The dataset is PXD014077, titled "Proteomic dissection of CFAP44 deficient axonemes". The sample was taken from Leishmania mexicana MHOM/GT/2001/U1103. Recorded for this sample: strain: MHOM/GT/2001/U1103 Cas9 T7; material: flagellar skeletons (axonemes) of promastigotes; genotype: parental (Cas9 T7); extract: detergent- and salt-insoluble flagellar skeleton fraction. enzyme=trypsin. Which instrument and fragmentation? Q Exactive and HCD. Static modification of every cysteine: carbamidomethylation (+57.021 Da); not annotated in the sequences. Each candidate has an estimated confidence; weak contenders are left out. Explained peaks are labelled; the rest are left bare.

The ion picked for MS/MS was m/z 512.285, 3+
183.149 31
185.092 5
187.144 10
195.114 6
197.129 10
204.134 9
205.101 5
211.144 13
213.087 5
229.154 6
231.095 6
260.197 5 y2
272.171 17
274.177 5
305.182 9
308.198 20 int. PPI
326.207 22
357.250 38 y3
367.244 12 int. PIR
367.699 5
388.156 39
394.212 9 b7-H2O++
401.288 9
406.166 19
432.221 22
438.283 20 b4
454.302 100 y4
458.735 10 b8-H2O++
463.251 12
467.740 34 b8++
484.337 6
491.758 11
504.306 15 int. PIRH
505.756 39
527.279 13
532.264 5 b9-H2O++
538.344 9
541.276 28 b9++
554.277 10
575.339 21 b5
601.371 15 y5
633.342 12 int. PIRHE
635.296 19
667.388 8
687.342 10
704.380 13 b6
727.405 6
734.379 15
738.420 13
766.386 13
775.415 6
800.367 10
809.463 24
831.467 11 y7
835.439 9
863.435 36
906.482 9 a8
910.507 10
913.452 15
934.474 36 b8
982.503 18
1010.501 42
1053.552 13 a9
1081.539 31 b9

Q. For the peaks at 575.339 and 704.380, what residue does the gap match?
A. For a gap of 129.041, the match is glutamate (E), with residue mass 129.043.

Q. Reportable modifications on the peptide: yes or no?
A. Nope.

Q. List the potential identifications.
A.
- APIRHETEFPPIK (prob. 0.99)

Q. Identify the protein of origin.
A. Cilia-and flagella-associated protein 96 (LMXM_09_0210, E9AMM0), residues 110 to 122.